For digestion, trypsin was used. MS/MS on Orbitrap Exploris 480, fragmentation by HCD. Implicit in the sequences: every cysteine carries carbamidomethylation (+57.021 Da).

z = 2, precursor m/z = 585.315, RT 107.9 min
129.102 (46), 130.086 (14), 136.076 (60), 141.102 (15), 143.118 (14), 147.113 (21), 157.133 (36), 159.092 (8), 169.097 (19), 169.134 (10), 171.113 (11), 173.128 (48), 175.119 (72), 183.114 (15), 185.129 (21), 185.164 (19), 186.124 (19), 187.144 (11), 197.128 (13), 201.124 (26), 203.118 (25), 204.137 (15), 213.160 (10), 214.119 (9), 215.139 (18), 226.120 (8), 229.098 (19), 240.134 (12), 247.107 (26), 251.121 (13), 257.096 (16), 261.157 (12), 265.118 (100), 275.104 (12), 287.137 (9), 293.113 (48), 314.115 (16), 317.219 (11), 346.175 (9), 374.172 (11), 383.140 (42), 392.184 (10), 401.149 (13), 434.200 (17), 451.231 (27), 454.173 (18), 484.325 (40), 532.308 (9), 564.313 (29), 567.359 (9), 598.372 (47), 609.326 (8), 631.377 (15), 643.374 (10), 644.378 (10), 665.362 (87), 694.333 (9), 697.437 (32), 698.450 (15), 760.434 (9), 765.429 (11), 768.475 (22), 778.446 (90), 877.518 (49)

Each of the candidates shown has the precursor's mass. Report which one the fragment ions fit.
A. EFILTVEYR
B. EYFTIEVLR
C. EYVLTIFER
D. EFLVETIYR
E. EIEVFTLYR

C
Compare the matched b and y ions: 1 for A, 3 for B, 8 for C, 1 for D and 1 for E.

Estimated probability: 0.99
Annotated peaks: 136.076 (imm. Y) | 175.119 (y1) | 185.164 (int. VL-CO) | 187.144 (int. LT-CO) | 197.128 (int. LT-H2O) | 213.160 (int. VL) | 215.139 (int. LT) | 265.118 (a2) | 275.104 (b2-H2O) | 287.137 (y2-NH3) | 293.113 (b2) | 374.172 (b3-H2O) | 392.184 (b3) | 434.200 (y3-NH3) | 451.231 (y3) | 564.313 (y4) | 665.362 (y5) | 760.434 (y6-H2O) | 778.446 (y6) | 877.518 (y7)